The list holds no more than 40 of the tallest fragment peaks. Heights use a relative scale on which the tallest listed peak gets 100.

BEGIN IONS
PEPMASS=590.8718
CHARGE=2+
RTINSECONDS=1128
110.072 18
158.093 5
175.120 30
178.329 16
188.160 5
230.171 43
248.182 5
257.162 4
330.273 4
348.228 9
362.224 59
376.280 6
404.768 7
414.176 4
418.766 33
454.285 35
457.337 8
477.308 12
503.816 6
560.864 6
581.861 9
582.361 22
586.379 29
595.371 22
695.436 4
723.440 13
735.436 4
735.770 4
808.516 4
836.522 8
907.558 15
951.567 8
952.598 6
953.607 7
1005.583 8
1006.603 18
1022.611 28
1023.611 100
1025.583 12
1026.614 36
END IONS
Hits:
1. (tmt)-KVEHLAVR (55%)
2. K(tmt)VEHLAVR (10%)
3. none of these (35%)
Same sequence; the site is what is uncertain.
Observed mass: 1179.729 Da
Peak labels, taking the likeliest candidate:
y1 175.120
y5 595.371
b2 457.337
b3 586.379
b4 723.440
b4(2+) 362.224
b5 836.522
b5(2+) 418.766
b6 907.558
b6(2+) 454.285
b7(2+) 503.816
y1-17 158.093
y2-17 257.162
a1 330.273
precursor-17(2+) 582.361
Imm-H 110.072
whole tag 230.171

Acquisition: Organism(s): Homo sapiens. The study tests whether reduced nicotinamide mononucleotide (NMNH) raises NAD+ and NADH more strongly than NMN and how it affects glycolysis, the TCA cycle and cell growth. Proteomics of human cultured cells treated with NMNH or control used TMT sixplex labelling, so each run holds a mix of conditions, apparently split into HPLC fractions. Experimental condition: material: cultured cells. Protease for the digest: trypsin. Setup: Orbitrap Fusion Lumos, HCD.